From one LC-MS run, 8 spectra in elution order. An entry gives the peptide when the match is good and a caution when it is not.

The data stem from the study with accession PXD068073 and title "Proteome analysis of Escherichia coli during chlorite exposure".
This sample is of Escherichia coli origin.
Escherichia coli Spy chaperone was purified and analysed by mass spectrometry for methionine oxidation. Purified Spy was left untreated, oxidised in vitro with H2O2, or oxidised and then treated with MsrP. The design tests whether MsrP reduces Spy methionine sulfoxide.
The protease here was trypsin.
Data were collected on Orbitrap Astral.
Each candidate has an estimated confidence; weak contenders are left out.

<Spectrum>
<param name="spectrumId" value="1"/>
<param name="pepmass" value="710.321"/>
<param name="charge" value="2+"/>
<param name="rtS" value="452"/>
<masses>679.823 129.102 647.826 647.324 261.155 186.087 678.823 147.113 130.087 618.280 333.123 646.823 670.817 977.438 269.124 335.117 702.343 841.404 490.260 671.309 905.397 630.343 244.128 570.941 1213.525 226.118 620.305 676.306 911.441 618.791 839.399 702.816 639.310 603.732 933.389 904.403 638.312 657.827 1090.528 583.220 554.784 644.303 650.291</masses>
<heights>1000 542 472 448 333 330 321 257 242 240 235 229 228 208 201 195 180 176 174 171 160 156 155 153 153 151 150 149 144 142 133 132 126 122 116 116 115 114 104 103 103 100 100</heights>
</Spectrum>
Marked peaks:
129.102 → y1-18
130.087 → y1-17
147.113 → y1
186.087 → b2
244.128 → y2-17
261.155 → y2
269.124 → b3-64
333.123 → b3
490.260 → y4
702.343 → y6-64
839.399 → y7-64
Matches:
* ANM[Oxidation]LAHM[Oxidation]ETQNK: highly likely, 90%
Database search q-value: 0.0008
Protein match: Periplasmic chaperone Spy (spy, Q8XDZ4)

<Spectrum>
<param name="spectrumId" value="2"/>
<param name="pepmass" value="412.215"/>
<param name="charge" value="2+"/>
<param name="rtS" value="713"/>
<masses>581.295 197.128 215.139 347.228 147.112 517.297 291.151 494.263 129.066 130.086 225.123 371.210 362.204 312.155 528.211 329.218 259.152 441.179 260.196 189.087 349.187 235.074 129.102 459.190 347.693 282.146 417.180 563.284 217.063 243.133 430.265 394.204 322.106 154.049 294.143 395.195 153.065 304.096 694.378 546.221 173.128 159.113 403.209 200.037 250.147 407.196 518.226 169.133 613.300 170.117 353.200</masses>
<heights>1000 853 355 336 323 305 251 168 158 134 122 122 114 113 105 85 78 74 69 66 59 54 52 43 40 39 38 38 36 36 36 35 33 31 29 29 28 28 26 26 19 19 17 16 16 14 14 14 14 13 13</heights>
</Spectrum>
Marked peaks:
129.102 → y1-18
130.086 → y1-17
147.112 → y1
215.139 → a2
217.063 → int(SM[Oxidation]-18)
225.123 → b2-18
235.074 → int(SM[Oxidation])
243.133 → b2
259.152 → y5-64(2+)
260.196 → y2
282.146 → y5-18(2+)
291.151 → y5(2+)
304.096 → int(SM[Oxidation]S-18)
312.155 → b3-18
322.106 → int(SM[Oxidation]S)
329.218 → y3-18
347.228 → y3
347.693 → y6(2+)
403.209 → precursor-18(2+)
430.265 → y4-64
459.190 → b4-18
494.263 → y4
517.297 → y5-64
546.221 → b5-18
563.284 → y5-18
581.295 → y5
694.378 → y6
Matches:
* EISM[Oxidation]SIK: almost certain, 99%
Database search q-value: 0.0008
Protein match: Small ribosomal subunit protein uS13 (rpsM, P0A7T1)

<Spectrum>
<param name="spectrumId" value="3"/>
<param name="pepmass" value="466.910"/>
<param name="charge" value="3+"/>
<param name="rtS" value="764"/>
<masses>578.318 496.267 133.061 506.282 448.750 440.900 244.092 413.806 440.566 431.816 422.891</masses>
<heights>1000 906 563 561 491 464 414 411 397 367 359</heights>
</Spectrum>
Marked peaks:
244.092 → b2
448.750 → y7(2+)
578.318 → y9(2+)
Matches:
* DQMKRPPLEER: about even, 60%

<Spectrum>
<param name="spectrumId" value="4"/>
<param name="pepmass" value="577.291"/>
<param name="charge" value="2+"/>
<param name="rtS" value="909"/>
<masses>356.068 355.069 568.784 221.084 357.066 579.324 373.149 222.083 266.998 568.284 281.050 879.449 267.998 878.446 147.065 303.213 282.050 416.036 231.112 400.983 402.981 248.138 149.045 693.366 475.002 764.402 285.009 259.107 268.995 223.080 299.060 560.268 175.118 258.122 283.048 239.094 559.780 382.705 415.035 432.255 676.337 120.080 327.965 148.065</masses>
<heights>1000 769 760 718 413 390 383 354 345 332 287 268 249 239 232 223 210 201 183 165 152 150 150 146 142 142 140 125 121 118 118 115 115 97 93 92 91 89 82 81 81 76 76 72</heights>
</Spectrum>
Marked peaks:
120.080 → immonium F
175.118 → y1
248.138 → a2
258.122 → b2-18
259.107 → b2-17
303.213 → y2
373.149 → b3-17
382.705 → y6(2+)
432.255 → y3
568.284 → precursor-18(2+)
579.324 → y4
676.337 → y5-17
693.366 → y5
764.402 → y6
878.446 → y7
879.449 → y7+i
Matches:
* QFNANFEKR: almost certain, 99%
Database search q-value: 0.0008
Protein match: Periplasmic chaperone Spy (spy, Q8XDZ4)

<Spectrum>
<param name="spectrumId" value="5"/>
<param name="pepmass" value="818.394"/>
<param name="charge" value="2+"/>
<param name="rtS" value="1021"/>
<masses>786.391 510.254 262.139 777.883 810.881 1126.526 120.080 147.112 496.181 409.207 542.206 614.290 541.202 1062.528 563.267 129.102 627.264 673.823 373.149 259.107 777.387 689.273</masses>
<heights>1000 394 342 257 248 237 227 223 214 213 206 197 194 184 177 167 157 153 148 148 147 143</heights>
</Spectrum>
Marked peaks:
120.080 → immonium F
129.102 → y1-18
147.112 → y1
262.139 → y2
409.207 → y3
510.254 → y4
563.267 → b5-64
614.290 → b11(2+)
627.264 → b5
786.391 → precursor-64(2+)
1062.528 → b10-64
1126.526 → b10
Matches:
* RAM[Oxidation]HDIIASDTFDK: highly likely, 90%
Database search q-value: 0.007
Protein match: Periplasmic chaperone Spy (spy, Q8XDZ4)

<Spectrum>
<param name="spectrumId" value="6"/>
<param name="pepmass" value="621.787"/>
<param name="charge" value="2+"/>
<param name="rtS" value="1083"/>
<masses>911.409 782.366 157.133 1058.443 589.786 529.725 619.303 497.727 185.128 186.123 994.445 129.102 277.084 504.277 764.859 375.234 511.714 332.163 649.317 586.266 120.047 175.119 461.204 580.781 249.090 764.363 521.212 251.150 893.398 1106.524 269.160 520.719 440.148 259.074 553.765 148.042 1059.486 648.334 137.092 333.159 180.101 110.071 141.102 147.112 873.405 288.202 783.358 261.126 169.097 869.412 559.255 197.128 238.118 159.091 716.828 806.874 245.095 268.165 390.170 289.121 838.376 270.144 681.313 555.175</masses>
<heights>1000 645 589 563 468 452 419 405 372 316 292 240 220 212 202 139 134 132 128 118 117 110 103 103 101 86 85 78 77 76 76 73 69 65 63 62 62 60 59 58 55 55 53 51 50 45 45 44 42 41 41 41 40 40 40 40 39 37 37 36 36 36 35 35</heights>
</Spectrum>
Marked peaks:
157.133 → a2
175.119 → y1
185.128 → b2
249.090 → int(M[Oxidation]E-28)
259.074 → int(M[Oxidation]E-18)
261.126 → int(LM[Oxidation])
268.165 → b3-64
277.084 → int(M[Oxidation]E)
288.202 → y2
332.163 → b3
375.234 → y3
390.170 → int(LM[Oxidation]E)
440.148 → int(M[Oxidation]EY)
461.204 → b4
497.727 → y8-64(2+)
504.277 → y4
520.719 → y8-18(2+)
521.212 → y8-17(2+)
529.725 → y8(2+)
555.175 → int(M[Oxidation]EYD)
586.266 → y9(2+)
589.786 → precursor-64(2+)
619.303 → y5
764.363 → y6-18
782.366 → y6
893.398 → y7-18
911.409 → y7
994.445 → y8-64
1058.443 → y8
Matches:
* ALM[Oxidation]EYDESLR: almost certain, 99%
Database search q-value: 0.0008
Protein match: Small ribosomal subunit protein uS9 (rpsI, P0A7X5)

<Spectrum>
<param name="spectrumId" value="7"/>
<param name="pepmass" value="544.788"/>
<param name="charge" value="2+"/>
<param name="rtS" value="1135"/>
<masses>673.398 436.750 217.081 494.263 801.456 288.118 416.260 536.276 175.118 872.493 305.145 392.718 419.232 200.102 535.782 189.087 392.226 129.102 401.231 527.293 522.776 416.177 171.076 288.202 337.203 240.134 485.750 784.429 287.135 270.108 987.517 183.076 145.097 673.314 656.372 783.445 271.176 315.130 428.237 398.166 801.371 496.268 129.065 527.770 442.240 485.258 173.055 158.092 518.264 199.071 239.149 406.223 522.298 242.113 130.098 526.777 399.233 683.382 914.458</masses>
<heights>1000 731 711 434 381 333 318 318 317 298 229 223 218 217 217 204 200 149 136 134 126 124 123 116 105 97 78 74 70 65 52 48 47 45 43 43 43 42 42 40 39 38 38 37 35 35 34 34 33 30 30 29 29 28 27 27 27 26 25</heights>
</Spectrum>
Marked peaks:
158.092 → y1-17
175.118 → y1
189.087 → a2
199.071 → b2-18
217.081 → b2
270.108 → b3-18
287.135 → int(TAN)
288.118 → b3
392.226 → y8-18(2+)
392.718 → y8-17(2+)
399.233 → y4-17
401.231 → y8(2+)
416.260 → y4
428.237 → y9-17(2+)
436.750 → y9(2+)
535.782 → precursor-18(2+)
536.276 → precursor-17(2+)
673.314 → b7
783.445 → y8-18
784.429 → y8-17
801.456 → y8
872.493 → y9
914.458 → b10
Matches:
* DTANVATAAVR: highly likely, 90%
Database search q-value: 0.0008
Protein match: histidine kinase (Z5692, A0A9Q6ZAH1)

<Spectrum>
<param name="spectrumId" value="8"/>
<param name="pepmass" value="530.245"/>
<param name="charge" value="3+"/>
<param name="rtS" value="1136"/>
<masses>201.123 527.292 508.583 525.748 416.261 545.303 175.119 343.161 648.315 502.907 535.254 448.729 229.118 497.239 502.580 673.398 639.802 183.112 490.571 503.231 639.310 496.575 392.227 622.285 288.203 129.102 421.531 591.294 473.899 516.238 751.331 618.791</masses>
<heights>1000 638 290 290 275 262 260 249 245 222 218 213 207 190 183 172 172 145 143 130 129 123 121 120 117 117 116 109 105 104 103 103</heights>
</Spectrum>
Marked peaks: nothing assigned
Matches: unassigned